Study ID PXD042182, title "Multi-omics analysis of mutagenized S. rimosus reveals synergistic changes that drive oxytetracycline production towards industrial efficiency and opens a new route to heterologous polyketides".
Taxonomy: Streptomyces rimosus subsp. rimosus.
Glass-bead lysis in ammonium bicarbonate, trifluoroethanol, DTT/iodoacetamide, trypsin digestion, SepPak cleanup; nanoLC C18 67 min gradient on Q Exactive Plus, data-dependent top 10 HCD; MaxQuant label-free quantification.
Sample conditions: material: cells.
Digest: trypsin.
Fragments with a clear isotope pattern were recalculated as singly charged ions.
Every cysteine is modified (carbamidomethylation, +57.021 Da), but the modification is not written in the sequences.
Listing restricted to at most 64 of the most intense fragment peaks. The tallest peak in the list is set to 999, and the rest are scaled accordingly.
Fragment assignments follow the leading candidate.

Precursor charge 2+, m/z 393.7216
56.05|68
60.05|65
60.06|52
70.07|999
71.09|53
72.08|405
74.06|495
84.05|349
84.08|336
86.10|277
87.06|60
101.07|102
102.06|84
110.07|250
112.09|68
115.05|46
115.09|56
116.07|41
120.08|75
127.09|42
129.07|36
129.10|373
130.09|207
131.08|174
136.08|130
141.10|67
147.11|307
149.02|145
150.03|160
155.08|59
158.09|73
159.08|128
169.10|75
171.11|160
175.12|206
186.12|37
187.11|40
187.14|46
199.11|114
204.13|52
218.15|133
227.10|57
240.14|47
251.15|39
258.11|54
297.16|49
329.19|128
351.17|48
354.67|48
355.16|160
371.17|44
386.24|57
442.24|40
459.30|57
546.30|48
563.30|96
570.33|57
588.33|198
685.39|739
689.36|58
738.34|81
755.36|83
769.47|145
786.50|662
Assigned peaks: 147.11: y_1; 218.15: y_2; 459.30: y_4; 588.33: y_5; 685.39: y_6; 199.11: b_2; 129.10: y_1-H2O; 130.09: y_1-NH3; 570.33: y_5-H2O; 74.06: a_1; 171.11: a_2; 355.16: internal-PEQ; 70.07: imm P; 84.05: imm E-H2O; 84.08: imm K-NH3; 86.10: imm L/I; 101.07: imm Q; 102.06: imm E
Sequences that fit:
1. TPEQIAK (confidence 95%)
Elemental formula: C34H59N9O12
Calculated monoisotopic mass: 785.4283 Da
Explained intensity: 53%
From protein: Methionine aminopeptidase (map-1, A0ABY3Z3L7)
Protein positions: 6-12
Protein's organism: Streptomyces rimosus
Observed mass: 785.429 Da
Order not shown by the fragments: Q4-I5